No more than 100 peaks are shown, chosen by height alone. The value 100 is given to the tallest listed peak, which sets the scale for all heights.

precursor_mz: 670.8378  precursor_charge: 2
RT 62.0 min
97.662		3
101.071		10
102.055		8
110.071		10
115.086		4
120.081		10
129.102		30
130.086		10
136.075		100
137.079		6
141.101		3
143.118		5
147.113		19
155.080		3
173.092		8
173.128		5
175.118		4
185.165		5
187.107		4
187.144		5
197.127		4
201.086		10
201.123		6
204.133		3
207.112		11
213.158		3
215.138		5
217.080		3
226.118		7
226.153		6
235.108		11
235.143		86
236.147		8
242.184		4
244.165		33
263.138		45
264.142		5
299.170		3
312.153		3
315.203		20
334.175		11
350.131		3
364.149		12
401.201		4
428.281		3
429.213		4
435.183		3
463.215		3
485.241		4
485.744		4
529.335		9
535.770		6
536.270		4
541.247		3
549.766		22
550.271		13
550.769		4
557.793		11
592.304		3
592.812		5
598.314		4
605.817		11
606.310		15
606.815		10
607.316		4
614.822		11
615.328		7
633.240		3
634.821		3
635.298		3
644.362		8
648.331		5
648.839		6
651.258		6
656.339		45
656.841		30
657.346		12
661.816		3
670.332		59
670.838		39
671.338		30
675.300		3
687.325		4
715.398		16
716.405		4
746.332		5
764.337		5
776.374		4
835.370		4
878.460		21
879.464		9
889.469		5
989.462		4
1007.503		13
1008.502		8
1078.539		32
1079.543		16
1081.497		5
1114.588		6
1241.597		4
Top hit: VYAEYADTIAPK
Reliability: 0.99
Calculated monoisotopic mass: 1339.6660 Da
Precursor error: -3.7 ppm
Matched intensity: 59%
Bonds covered: 11 of 11
Observed mass: 1339.661 Da
Order not shown by the fragments: none
Peak identities:
102.055 Imm-E
129.102 y1-H2O
130.086 y1-NH3
136.075 Imm-Y
137.079 Imm-Y M+1
147.113 y1
173.092 internal AE-CO
187.144 internal TI-CO
197.127 internal TI-H2O
201.086 internal AE
207.112 internal YA-CO
215.138 internal TI
217.080 internal DT
226.153 y2-H2O
235.108 internal YA
235.143 a2
236.147 a2 M+1
244.165 y2
263.138 b2
264.142 b2 M+1
315.203 y3
334.175 b3
350.131 internal YAD
364.149 internal YAE
401.201 internal ADTI
428.281 y4
463.215 b4
529.335 y5
644.362 y6
670.838 precursor++
671.338 precursor++ M+1
715.398 y7
716.405 y7 M+1
878.460 y8
879.464 y8 M+1
1007.503 y9
1008.502 y9 M+1
1078.539 y10
1079.543 y10 M+1
1241.597 y11

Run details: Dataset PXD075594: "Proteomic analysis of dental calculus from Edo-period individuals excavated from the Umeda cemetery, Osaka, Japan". Experimental condition: organism: Homo sapiens; material: dental calculus (archaeological). Digestion enzyme: trypsin. Data were collected with HCD fragmentation on Q Exactive Plus.